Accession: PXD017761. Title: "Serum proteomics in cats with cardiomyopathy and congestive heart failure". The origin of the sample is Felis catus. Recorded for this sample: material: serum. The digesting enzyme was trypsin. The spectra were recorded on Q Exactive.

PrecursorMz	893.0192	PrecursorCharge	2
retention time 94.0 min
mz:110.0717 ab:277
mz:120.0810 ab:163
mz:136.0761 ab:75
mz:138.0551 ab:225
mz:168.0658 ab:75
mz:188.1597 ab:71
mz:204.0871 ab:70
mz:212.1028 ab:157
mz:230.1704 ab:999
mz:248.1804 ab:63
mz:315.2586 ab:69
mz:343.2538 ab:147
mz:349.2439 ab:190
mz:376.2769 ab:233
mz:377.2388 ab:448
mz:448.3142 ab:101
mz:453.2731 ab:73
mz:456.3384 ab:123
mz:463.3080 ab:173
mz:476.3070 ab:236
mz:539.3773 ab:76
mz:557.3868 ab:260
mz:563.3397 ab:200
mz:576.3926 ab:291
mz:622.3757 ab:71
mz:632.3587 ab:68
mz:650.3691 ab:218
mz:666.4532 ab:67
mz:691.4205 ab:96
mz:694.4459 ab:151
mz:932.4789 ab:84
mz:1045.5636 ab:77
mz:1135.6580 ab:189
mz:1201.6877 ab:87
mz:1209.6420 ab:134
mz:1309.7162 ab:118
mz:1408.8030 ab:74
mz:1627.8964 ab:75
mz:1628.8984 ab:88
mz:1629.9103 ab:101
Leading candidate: (tmt)-FVSSPFSLDLSK(tmt) 99%
PTMs: a TMT 6/10/11-plex tag on the N-terminus and a TMT 6/10/11-plex tag on K12
Calculated mass: 1784.0126 Da
Matched intensity: 62%
Bond coverage: 8 of 11
Protein: C4a anaphylatoxin (A0ABI7YU38)
Neutral mass: 1784.024 Da
Peak assignments: 120.0810 imm F | 230.1704 tag ion | 349.2439 a1 | 376.2769 y1 | 377.2388 b1 | 448.3142 a2 | 463.3080 y2 | 476.3070 b2 | 563.3397 b3 | 576.3926 y3 | 622.3757 a4 | 632.3587 b4-H2O | 650.3691 b4 | 691.4205 y4 | 1135.6580 y8 | 1209.6420 b9 | 1309.7162 y10 | 1408.8030 y11